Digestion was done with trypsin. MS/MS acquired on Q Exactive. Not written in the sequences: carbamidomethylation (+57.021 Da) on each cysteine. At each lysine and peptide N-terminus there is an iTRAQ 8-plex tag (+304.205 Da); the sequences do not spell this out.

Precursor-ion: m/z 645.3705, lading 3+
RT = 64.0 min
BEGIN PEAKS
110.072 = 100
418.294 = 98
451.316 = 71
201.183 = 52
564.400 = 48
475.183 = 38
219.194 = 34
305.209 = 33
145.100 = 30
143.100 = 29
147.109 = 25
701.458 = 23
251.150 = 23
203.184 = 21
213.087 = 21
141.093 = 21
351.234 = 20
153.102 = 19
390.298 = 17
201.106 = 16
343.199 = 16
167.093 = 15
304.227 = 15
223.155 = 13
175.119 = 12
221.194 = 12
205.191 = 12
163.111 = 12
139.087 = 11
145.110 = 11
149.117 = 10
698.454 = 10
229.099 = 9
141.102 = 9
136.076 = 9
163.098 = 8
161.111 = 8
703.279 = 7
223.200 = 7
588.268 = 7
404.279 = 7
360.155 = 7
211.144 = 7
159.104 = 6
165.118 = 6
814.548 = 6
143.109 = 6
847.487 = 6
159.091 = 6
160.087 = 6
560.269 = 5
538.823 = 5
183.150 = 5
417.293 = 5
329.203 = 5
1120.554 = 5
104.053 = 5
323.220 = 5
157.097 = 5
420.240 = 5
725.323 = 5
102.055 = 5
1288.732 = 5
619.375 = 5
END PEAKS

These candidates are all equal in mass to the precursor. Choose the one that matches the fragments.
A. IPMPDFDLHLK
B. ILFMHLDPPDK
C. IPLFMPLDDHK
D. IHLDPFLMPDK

A fits best. Counting the matched b and y ions gives 9 for A, 2 for B, 2 for C and 2 for D.

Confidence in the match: very high
Explained peaks:
imm(H)	110.072
b1	418.294
y1	451.316
y2	564.400
PDFD internal	475.183
whole tag	305.209
y3	701.458
y3^2	351.234
a1	390.298
PDFDL internal	588.268
PDF internal	360.155
y4	814.548
y6^2	538.823
b7	1120.554
imm(M)	104.053
PDFDLH internal	725.323
y8	1288.732